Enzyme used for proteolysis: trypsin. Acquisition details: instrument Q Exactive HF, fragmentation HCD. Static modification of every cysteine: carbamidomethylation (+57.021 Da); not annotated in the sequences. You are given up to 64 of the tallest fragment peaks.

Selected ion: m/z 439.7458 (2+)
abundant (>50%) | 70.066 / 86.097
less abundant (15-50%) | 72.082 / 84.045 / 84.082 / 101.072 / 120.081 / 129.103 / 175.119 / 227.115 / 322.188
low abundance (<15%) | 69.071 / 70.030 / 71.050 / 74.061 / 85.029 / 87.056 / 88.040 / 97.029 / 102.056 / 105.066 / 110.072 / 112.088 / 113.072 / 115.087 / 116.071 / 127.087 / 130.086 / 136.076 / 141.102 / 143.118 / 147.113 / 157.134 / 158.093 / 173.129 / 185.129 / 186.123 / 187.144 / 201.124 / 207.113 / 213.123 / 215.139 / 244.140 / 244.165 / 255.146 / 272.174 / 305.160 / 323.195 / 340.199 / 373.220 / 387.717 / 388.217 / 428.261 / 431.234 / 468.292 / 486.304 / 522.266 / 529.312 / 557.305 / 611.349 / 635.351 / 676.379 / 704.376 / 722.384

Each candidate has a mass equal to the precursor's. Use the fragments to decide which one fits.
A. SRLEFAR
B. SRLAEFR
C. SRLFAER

B, sequence SRLAEFR. Compare the matched b and y ions: 5 for A, 8 for B and 5 for C.

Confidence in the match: 98%
What each peak is: 84.045: E-H2O immonium; 86.097: L/I immonium; 102.056: E immonium; 112.088: R-NH3 immonium; 120.081: F immonium; 158.093: y1-NH3; 175.119: y1; 227.115: b2-NH3; 244.140: b2; 305.160: y2-NH3; 322.188: y2; 340.199: b3-NH3; 387.717: y6-NH3^2; 428.261: b4; 431.234: prec-NH3^2; 522.266: y4; 529.312: a5; 557.305: b5; 635.351: y5; 676.379: a6; 704.376: b6